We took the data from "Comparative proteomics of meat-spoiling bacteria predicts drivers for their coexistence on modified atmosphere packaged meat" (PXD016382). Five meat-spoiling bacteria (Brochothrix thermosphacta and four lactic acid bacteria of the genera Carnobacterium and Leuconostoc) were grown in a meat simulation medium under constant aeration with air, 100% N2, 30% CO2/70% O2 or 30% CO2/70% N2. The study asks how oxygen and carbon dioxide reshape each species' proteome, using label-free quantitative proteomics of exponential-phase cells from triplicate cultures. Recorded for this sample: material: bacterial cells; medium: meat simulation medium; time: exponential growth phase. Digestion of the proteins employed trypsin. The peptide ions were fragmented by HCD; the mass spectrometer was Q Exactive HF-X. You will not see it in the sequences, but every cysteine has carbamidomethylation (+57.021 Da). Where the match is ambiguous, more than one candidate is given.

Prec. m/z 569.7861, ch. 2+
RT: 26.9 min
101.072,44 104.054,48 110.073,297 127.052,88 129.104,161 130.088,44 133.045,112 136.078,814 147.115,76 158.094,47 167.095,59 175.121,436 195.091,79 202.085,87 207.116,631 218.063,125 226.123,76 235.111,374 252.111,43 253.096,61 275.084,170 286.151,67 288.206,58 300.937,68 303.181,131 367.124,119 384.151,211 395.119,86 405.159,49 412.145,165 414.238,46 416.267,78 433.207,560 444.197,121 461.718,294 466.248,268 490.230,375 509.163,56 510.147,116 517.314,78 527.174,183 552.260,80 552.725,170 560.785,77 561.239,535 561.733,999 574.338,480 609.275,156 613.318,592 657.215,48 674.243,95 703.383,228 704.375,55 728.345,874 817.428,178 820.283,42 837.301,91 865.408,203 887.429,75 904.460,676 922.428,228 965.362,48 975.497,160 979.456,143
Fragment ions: 175.121 y1; 288.206 y2; 416.267 y3; 517.314 y4; 574.338 y5; 703.383 y6; 817.428 y7; 904.460 y8; 975.497 y9; 235.111 b2; 158.094 y1-NH3; 887.429 y8-NH3; 207.116 a2; 560.785 precursor-H2O^2; 101.072 imm(Q); 136.078 imm(Y)
Best match: YASNEGTQIR
P(correct): 0.99
PTMs: none
Monoisotopic mass: 1137.5415 Da
Precursor mass error: +14.2 ppm
Explained intensity: 34%
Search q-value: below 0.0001
Precursor neutral mass: 1137.558 Da
Order taken from the database: none
Looks chimeric with: CGGHDFYQR, charge 2, m/z 570.25; its peaks: 218.063 b2; 275.084 b3; 303.181 y2; 412.145 b4; 466.248 y3; 527.174 b5; 613.318 y4; 674.243 b6; 728.345 y5; 865.408 y6; 922.428 y7; 979.456 y8